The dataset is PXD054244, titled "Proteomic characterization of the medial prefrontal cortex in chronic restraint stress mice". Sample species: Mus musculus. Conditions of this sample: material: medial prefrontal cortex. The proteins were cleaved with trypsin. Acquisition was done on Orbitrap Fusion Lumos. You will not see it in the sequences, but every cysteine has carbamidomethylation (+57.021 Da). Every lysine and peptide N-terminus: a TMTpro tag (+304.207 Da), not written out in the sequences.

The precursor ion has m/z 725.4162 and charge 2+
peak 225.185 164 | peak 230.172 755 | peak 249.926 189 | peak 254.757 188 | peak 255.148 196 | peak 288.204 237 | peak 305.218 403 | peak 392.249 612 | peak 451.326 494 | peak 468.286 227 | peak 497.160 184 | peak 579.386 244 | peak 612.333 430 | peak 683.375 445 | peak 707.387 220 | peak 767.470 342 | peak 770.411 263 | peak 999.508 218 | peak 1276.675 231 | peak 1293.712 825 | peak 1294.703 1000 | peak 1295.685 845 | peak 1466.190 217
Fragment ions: 392.25 -> b(1) | 451.33 -> y(1) | 683.38 -> b(4) | 612.33 -> b(3) | 305.22 -> cleaved tag | 767.47 -> y(4) | 770.41 -> b(5) | 579.39 -> y(2) | 999.51 -> b(7)
Candidate: SYGASTQK, very strong
Bond coverage: 6 of 7
Organism: Mus musculus
Observed mass: 1448.818 Da
Order not shown by the fragments: Y2-G3